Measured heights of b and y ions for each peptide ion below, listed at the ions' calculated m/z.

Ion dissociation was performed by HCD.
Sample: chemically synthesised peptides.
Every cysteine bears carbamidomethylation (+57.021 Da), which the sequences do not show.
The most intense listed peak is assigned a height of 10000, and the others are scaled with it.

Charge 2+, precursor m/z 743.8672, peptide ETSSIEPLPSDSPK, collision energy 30
840.446  10000 y8 | 630.309  4460 y6 | 969.489  4163 y9 | 743.393  1544 y7 | 1082.573  1141 y10
1256.637  766 y12 | 1169.605  713 y11 | 231.098  678 b2 | 331.198  638 y3 | 405.162  528 b4
244.166  452 y2 | 420.727  377 y8(2+) | 518.246  338 b5 | 647.288  252 b6 | 318.130  203 b3
446.225  190 y4 | 533.257  174 y5 | 147.113  81 y1 | 485.248  74 y9(2+) | 857.425  68 b8
372.200  28 y7(2+)

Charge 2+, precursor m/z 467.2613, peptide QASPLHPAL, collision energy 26
324.197  10000 y6(2+) | 300.192  9785 y3 | 647.388  6567 y6 | 734.420  5308 y7 | 367.713  3601 y7(2+)
200.103  2344 b2 | 437.251  2135 y4 | 132.102  1864 y1 | 550.335  1362 y5 | 805.457  972 y8
401.714  773 b8(2+) | 287.135  767 b3 | 634.331  703 b6 | 203.139  544 y2 | 497.272  127 b5
317.669  104 b6(2+)

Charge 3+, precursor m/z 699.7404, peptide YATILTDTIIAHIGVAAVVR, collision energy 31
671.420  10000 y7 | 824.991  9409 y16(2+) | 992.600  9160 y10 | 235.108  8979 b2 | 768.449  8140 y15(2+)
921.563  7686 y9 | 336.155  6211 b3 | 784.504  6206 y8 | 1105.684  5186 y11 | 881.533  3806 y17(2+)
175.119  3640 y1 | 932.057  1869 y18(2+) | 660.411  1318 y13(2+) | 717.925  1313 y14(2+)

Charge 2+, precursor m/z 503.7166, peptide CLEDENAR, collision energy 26
733.311  10000 y6 | 604.269  3384 y5 | 274.122  2808 b2 | 489.242  1293 y4 | 403.165  1063 b3
846.395  998 y7 | 360.199  655 y3 | 246.156  308 y2 | 175.119  264 y1 | 518.192  239 b4
423.701  133 y7(2+) | 367.159  35 y6(2+) | 647.234  28 b5 | 832.314  23 b7

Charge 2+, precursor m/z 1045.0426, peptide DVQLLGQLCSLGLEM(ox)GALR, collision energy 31
343.161  10000 b3 | 862.445  4702 y8 | 456.245  4521 b4 | 1520.756  4438 y14 | 1222.592  3904 y11
1335.676  2732 y12 | 1062.561  2368 y10 | 175.119  1702 y1 | 569.329  1621 b5 | 692.340  1614 y6
754.409  1438 b7 | 563.297  1310 y5 | 416.262  1198 y4 | 975.529  1131 y9 | 1633.840  1110 y15
1463.734  1100 y13 | 867.493  1058 b8 | 215.103  892 b2 | 288.203  880 y2 | 805.424  684 y7
626.351  674 b6 | 1027.524  648 b9 | 359.240  455 y3 | 817.424  298 y15(2+)

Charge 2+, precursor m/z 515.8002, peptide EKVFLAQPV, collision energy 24
215.139  10000 y2 | 816.461  3645 b7 | 688.403  550 b6 | 617.366  424 b5 | 343.198  420 y3
504.282  309 b4 | 357.213  237 b3 | 408.734  216 b7(2+) | 457.261  205 b8(2+) | 414.235  173 y4
527.319  154 y5 | 118.086  133 y1 | 258.145  130 b2 | 773.456  76 y7 | 674.387  72 y6
913.514  17 b8